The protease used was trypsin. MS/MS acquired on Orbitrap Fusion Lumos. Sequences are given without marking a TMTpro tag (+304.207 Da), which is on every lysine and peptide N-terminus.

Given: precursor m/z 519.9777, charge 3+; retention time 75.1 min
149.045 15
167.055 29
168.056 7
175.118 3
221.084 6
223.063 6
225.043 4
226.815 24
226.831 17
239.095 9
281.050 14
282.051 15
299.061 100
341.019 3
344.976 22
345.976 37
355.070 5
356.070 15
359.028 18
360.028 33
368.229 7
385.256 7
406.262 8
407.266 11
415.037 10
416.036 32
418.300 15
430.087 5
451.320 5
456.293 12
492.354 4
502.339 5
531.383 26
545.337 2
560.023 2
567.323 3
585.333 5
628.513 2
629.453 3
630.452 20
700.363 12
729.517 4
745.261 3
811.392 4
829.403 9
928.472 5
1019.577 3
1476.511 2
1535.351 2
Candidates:
- ILVVEDEAPIR (confidence 0.99)
Formula: C64[13C]7H121N15[15N]2O21
Monoisotopic mass: 1556.9098 Da
Precursor error: +0.9 ppm
Share of listed intensity explained: 22%
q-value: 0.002
Precursor neutral mass: 1556.911 Da
Peak labels: y1 +R 175.12 | y3 +PI 385.26 | y4 +A 456.29 | y5 +E 585.33 | y6 +D 700.36 | y7 +E 829.40 | y8 +V 928.47 | b1 +I 418.30 | b2 +L 531.38 | b3 +V 630.45 | b4 +V 729.52 | y3-NH3 368.23 | y5-H2O 567.32 | y7-H2O 811.39